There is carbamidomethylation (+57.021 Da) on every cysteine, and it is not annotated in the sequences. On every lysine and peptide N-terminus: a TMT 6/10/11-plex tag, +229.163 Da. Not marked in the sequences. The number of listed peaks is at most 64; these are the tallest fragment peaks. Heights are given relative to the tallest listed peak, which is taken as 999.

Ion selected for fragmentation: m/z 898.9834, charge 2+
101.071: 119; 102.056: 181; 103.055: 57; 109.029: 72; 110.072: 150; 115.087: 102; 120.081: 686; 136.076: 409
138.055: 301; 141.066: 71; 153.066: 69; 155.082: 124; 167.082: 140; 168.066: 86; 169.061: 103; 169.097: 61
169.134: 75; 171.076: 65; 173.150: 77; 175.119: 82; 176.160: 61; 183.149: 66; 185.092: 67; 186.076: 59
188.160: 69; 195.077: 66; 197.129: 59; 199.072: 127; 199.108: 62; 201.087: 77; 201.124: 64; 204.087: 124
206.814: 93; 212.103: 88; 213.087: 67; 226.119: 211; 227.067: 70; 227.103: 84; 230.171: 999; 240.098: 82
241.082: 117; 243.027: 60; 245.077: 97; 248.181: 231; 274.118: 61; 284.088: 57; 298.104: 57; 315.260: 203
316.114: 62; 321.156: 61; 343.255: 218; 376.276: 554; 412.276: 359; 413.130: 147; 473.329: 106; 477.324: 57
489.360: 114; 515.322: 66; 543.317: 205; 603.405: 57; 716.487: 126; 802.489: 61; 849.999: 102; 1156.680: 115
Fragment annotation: y_1 (376.28), y_2 (489.36), y_3 (603.41), y_4 (716.49), y_8 (1156.68), b_1 (343.26), b_2-98 (412.28), b_3-98 (543.32), a_1 (315.26), parent-98(2+) (850.00), imm(E) (102.06), intact tag (230.17)
Putative IDs: {"IS(ph)MPEVDLNLK": "moderate, 70%", "anything else": "very low, 30%"}
Precursor neutral mass: 1795.952 Da

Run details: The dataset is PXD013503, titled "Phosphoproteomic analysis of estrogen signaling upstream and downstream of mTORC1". Organism: Homo sapiens. Recorded for this sample: strain: MCF-7; material: cells; mixed conditions: estrogen; estrogen plus rapamycin. The experiment used Q Exactive as its mass spectrometer.